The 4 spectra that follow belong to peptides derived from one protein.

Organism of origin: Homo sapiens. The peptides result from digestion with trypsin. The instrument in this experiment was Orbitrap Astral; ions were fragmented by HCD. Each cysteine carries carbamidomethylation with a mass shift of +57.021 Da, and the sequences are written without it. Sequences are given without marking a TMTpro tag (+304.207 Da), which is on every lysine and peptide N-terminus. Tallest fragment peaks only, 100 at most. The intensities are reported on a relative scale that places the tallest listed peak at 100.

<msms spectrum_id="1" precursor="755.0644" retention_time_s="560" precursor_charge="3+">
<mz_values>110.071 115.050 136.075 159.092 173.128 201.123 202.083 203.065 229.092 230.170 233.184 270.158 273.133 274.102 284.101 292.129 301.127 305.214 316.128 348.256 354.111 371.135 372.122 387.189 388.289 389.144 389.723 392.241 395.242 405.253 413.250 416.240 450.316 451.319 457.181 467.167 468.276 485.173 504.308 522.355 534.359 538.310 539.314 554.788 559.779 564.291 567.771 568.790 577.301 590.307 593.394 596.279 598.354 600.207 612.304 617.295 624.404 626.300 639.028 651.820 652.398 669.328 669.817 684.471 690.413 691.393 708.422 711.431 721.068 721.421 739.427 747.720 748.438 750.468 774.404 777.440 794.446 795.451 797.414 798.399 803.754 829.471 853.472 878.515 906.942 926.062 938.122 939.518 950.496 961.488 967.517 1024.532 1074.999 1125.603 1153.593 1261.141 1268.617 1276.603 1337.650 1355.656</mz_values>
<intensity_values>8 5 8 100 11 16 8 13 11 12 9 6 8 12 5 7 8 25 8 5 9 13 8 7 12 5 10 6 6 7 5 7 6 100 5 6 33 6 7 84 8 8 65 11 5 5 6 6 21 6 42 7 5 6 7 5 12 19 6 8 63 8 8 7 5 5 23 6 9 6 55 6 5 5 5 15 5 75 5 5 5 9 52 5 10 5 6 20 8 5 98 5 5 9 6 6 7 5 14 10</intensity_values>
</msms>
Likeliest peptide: YALSGGNWDSISDAAK 99%
Interpreted peaks:
159.092	immonium W
451.319	y1
967.517	b7
522.355	y2
795.451	y5
539.314	b2
652.398	b3
739.427	b4
853.472	b6
593.394	y3
468.276	b1
305.214	intact tag
708.422	y4
939.518	a7
201.123	int LS
777.440	y5-18
1337.650	b10-18
203.065	int DS
371.135	int WDS-18
274.102	int SDA
624.404	a3
229.092	int GGN
173.128	int LS-28
1355.656	b10
1125.603	a8
273.133	int NW-28
136.075	immonium Y
301.127	int NW
202.083	int SGG
950.496	b7-17
387.189	int ISDA
1268.617	b9
721.421	b4-18
711.431	a4
1153.593	b8
115.050	int GG
690.413	y4-18
389.144	int WDS
691.393	y4-17

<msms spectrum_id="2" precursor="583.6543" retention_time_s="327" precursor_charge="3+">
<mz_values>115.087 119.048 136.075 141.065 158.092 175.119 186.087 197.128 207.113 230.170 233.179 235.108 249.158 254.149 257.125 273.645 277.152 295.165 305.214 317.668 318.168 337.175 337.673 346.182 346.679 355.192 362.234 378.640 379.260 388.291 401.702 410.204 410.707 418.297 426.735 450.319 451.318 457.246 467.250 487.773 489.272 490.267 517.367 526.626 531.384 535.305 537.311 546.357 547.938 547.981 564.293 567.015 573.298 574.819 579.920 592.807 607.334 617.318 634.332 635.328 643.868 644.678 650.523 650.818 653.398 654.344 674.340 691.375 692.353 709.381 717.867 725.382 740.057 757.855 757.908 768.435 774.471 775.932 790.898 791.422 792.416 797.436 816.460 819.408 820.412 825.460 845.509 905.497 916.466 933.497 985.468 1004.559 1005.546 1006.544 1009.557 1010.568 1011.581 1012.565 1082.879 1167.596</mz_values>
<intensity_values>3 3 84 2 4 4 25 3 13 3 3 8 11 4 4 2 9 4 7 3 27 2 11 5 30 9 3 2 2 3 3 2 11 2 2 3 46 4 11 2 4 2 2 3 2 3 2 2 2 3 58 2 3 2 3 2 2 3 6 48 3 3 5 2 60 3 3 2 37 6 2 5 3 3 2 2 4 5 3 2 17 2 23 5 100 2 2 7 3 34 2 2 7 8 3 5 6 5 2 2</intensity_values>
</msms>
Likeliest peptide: GSDAGQLYAMK 99%
Interpreted peaks:
820.412	b6
136.075	immonium Y
653.398	y3
564.293	b3
635.328	b4
451.318	y1
692.353	b5
933.497	b7
186.087	int GQ
816.460	y4
792.416	a6
207.113	int YA-28
249.158	int LY-28
277.152	int LY
235.108	int YA
905.497	a7
305.214	intact tag
257.125	int AGQ
158.092	int GQ-28
674.340	b5-18
362.234	b1
916.466	b7-17
617.318	b4-18
1167.596	b9
607.334	a4

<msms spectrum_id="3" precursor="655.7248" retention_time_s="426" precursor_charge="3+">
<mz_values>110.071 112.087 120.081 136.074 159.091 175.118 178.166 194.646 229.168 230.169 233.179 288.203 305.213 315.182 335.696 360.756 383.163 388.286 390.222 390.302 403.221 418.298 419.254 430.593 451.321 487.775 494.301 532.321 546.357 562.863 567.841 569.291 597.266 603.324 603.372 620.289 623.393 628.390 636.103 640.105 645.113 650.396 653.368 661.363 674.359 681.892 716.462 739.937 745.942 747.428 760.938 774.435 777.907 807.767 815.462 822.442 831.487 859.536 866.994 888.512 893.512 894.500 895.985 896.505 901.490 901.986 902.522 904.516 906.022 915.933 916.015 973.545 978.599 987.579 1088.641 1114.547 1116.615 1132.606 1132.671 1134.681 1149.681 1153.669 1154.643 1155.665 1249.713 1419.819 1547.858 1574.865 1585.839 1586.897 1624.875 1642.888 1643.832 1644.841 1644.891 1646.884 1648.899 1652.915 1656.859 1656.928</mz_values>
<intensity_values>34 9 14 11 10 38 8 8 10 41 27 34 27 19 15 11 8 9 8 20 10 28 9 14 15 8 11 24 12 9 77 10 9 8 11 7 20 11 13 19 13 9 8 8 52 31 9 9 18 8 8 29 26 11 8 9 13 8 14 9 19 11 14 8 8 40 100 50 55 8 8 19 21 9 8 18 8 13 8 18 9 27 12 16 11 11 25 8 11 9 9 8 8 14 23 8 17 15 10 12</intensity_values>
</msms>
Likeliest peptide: LGAGIDGVEEIKR 99%
Interpreted peaks:
567.841	y7(2+)
175.118	y1
681.892	y9(2+)
774.435	y12(2+)
418.298	b1
305.213	intact tag
1547.858	y12
978.599	y5
390.302	a1
1134.681	y7
745.942	y11(2+)
831.487	b6
546.357	b3
1249.713	y8
1419.819	y10
603.372	b4
360.756	y3(2+)
716.462	b5
987.579	b8
888.512	b7
112.087	immonium R-17
1116.615	b9

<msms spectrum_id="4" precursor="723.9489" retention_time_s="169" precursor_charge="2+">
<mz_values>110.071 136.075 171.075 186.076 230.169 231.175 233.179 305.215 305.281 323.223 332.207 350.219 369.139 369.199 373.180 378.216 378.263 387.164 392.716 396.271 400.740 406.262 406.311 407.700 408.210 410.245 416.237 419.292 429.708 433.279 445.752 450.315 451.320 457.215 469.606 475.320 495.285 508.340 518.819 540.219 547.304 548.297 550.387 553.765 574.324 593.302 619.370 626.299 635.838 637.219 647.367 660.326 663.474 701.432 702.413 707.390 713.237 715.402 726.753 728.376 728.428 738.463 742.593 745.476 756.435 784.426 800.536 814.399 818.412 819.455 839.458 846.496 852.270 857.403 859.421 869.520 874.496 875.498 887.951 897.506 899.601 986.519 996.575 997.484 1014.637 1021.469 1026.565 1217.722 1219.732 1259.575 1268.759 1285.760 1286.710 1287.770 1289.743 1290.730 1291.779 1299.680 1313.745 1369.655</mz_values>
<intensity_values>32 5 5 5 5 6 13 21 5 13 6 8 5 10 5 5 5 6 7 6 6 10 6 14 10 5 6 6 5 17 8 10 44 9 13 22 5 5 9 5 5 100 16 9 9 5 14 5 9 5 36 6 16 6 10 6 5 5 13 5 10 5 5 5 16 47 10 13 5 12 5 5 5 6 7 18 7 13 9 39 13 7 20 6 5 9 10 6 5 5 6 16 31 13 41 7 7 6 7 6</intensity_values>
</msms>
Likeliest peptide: QDVHLVK 99%
Interpreted peaks:
548.297	b2
784.426	b4
451.320	y1
897.506	b5
647.367	b3
110.071	immonium H
305.215	intact tag
996.575	b6
869.520	a5
433.279	b1
756.435	a4
550.387	y2
663.474	y3
619.370	a3
899.601	y5
800.536	y4
350.219	int VHL
392.716	b4(2+)
1014.637	y6

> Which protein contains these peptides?
Ribosomal protein S6 kinase alpha-2 (RPS6KA2, Q15349).

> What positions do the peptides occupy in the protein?
GSDAGQLYAMK (81-91), LGAGIDGVEEIKR (302-314), YALSGGNWDSISDAAK (631-646), QDVHLVK (686-692).

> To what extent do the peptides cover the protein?
The covered part amounts to 47 of 733 residues (6%).